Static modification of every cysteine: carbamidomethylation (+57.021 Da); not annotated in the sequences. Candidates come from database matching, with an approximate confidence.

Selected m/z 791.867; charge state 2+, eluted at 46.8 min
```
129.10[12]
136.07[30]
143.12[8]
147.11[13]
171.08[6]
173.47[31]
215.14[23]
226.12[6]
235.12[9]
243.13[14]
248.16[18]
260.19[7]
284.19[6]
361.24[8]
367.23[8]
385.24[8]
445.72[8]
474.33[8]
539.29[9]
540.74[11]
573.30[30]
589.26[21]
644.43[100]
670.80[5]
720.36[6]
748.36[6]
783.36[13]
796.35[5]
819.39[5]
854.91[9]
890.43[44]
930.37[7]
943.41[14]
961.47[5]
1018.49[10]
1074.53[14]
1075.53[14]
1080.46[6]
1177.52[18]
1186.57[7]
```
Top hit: EIYPHFTCATDTK
Match probability: 0.99
Modified residues: only the fixed ones; Elemental formula: C70H103N17O23S; Calculated monoisotopic mass: 1581.7133 Da; Bonds covered: 7 of 12; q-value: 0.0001; Residues whose order the peaks leave open: E1-I2, T7-D11
Fragment assignments:
```
129.10[12] "y1-H2O"
136.07[30] "immonium Y"
143.12[8] "none"
147.11[13] "y1"
171.08[6] "none"
173.47[31] "none"
215.14[23] "a2"
226.12[6] "none"
235.12[9] "none"
243.13[14] "b2"
248.16[18] "y2"
260.19[7] "none"
284.19[6] "none"
361.24[8] "none"
367.23[8] "none"
385.24[8] "none"
445.72[8] "none"
474.33[8] "none"
539.29[9] "none"
540.74[11] "y9(2+)"
573.30[30] "none"
589.26[21] "y10(2+)"
644.43[100] "none"
670.80[5] "y11(2+)"
720.36[6] "none"
748.36[6] "none"
783.36[13] "none"
796.35[5] "y7"
819.39[5] "none"
854.91[9] "none"
890.43[44] "none"
930.37[7] "none"
943.41[14] "y8"
961.47[5] "none"
1018.49[10] "none"
1074.53[14] "none"
1075.53[14] "none"
1080.46[6] "y9"
1177.52[18] "y10"
1186.57[7] "none"
```

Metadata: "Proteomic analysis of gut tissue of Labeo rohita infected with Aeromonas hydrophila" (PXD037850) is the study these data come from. Taxonomy: Labeo rohita. Proteomic comparison of intestine tissue of Labeo rohita (rohu) infected with Aeromonas hydrophila versus PBS-injected controls, sampled 48 hours after challenge. Label-free discovery proteomics on four pooled samples per group, with targeted SRM validation. Experimental condition: material: intestine tissue; treatment: vehicle (PBS injection); time: 48 hours post infection. Cleavage enzyme: trypsin. Peptides were fragmented with HCD and the spectra were recorded on Orbitrap Fusion.